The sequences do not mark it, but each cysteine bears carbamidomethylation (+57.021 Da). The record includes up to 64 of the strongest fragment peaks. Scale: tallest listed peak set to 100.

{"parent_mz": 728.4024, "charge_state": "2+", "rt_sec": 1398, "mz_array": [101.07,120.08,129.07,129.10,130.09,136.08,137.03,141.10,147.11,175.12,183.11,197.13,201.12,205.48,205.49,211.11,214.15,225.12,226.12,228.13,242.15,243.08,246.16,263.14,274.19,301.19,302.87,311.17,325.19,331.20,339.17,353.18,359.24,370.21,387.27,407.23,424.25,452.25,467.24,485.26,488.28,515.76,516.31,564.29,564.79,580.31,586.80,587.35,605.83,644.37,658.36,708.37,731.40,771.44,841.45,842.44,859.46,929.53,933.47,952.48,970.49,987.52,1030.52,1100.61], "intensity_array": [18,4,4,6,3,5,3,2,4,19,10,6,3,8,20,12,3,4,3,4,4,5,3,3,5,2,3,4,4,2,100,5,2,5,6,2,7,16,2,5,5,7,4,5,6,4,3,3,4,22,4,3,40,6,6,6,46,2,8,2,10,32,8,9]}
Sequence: QVQLQQSGAELVR
Estimated confidence: 99%
Theoretical neutral mass: 1454.7841 Da; Mass error: +4.2 ppm; Cleavages seen: 11 of 12; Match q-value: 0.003; Measured neutral mass: 1454.790 Da
Annotated peaks: 339.17 [b3-NH3] | 859.46 [y8] | 731.40 [y7] | 987.52 [y9] | 644.37 [y6] | 175.12 [y1] | 101.07 [a1] | 452.25 [b4-NH3] | 211.11 [b2-NH3] | 970.49 [y9-NH3] | 1100.61 [y10] | 841.45 [y8-H2O] | 387.27 [y3] | 842.44 [y8-NH3] | 485.26 [y9-H2O++] | 370.21 [internal QLQ] | 274.19 [y2] | 129.07 [internal GA] | 242.15 [internal QL] | 228.13 [b2] | 516.31 [y4] | 580.31 [b5-NH3] | 605.83 [y11-H2O++] | 708.37 [b6-NH3] | 587.35 [y5] | 214.15 [internal QL-CO]

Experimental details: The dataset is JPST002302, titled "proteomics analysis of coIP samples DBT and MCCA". Origin (species): Mus musculus. Sample details: treatment: IgG control pull-down. Proteins were digested with trypsin. Acquisition: HCD on Q Exactive.